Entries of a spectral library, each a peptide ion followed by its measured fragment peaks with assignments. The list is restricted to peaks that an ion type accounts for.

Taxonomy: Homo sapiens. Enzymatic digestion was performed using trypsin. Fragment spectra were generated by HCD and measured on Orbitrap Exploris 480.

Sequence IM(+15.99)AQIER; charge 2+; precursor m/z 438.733
175.119 = 26% y1
197.128 = 20% b2-CH4SO
261.126 = 15% b2
304.161 = 8% y2
406.734 = 11% precursor-CH4SO^2+
417.245 = 12% y3
528.277 = 6% y4-NH3
545.305 = 18% y4
616.339 = 100% y5
699.375 = 46% y6-CH4SO
763.372 = 25% y6
Probability: 0.99